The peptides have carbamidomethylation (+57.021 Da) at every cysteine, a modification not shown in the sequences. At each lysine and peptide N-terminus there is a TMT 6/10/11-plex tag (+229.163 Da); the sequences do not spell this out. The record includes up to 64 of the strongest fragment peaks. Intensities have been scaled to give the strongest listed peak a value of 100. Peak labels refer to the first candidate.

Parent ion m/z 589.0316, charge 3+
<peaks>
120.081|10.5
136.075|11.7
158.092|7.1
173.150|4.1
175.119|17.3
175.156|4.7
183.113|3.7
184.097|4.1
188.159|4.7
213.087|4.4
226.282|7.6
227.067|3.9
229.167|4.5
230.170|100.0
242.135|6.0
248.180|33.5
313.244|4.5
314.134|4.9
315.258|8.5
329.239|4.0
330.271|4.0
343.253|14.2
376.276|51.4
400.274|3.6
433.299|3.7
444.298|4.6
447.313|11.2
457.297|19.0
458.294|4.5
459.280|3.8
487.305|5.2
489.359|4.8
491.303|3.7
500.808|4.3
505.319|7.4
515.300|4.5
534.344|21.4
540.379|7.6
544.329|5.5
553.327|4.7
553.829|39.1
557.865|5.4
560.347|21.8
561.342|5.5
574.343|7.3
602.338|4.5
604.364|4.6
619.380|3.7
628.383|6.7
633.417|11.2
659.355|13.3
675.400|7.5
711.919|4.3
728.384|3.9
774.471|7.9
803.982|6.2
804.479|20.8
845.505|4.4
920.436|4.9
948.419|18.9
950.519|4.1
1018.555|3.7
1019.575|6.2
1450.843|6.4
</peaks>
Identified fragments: 120.081 imm. F | 230.170 intact tag | 315.258 a(1) | 343.253 b(1) | 376.276 y(1) | 400.274 b(2) | 487.305 y(2)-H2O | 500.808 b(5)++ | 505.319 y(2) | 574.343 b(6)++ | 711.919 y(8)++
First choice: IGKENFIEK (prob. 99%)
PTMs: only the fixed ones
Error: -1.4 ppm
Intensity explained: 33%
Bonds covered: 6 of 8
Protein match: General vesicular transport factor p115 (USO1, O60763)
Species: Homo sapiens
Order not shown by the fragments: K3-N5

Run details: Sample species: Homo sapiens. Experimental condition: strain: SaOS-2; material: osteosarcoma cells; tmt mix: MST4 overexpression and empty vector control, three replicates each. Proteolytic enzyme: trypsin. How were the spectra acquired? On Orbitrap Fusion, using HCD.